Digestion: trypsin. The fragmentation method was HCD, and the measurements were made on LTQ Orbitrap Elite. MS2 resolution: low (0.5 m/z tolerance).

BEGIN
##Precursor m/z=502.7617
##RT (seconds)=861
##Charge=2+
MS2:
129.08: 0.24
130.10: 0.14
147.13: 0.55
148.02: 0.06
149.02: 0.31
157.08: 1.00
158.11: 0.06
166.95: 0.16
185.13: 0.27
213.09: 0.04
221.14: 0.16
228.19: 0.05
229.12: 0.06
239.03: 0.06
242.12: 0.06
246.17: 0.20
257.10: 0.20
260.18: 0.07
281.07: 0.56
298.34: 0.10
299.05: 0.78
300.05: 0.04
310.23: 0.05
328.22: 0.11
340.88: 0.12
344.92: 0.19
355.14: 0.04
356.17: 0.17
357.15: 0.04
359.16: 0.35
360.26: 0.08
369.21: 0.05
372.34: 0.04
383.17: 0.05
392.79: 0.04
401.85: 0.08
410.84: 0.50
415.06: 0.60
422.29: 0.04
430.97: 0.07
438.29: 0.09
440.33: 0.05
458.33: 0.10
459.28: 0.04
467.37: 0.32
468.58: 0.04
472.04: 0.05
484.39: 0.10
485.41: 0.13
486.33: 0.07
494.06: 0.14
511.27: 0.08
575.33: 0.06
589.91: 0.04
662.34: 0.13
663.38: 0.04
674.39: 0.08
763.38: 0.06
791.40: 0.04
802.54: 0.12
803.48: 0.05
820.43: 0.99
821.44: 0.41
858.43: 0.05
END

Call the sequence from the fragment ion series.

The 2+ precursor at m/z 502.7617 corresponds to a neutral mass of 1003.509 Da.

The y series goes from the C-terminus, and its starting value is water plus a proton (19.018):
y1 147.13: +128.11 = K/Q
y2 310.23: +163.10 = Y
y ion 438.29: +128.06 = tentatively K/Q, or A + G, order unknown
y ion 575.33: +137.04 = H
y ion 662.34: +87.01 = S
y ion 763.38: +101.04 = T
y ion 820.43: +57.05 = G
From the final y ion to the full peptide (MH+): 184.09 = tentatively A + L/I, or P + S, order unknown

b series read N-terminus first; origin at a proton (1.007):
b2 185.13: +184.12 = tentatively A + L/I, or P + S, order unknown
b3 242.12: +56.99 = G
b ion 858.43: +616.31 = an unresolved gap
Beyond the last b ion, up to the whole peptide (MH+, less water): 128.08 = K/Q

The steps fix <184.12>GTSH<128.06>Y(K/Q), where a mass stands for residues that they leave open.

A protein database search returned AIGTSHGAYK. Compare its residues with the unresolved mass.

AI accounts for the 184.12 gap (calc. 184.121).
GA accounts for the 128.06 gap (calc. 128.059).
The whole peptide comes to 1003.509 Da, against 1003.509 measured.

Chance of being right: 99%
Peaks accounted for:
mz,ion
129.08,y1-H2O
147.13,y1
157.08,a2
166.95,b2-H2O
185.13,b2
242.12,b3
310.23,y2
410.84,y8(2+)
438.29,y4
458.33,y9-H2O(2+)
467.37,y9(2+)
494.06,precursor-H2O(2+)
575.33,y5
662.34,y6
663.38,y6 isotope
763.38,y7
820.43,y8
821.44,y8 isotope
858.43,b9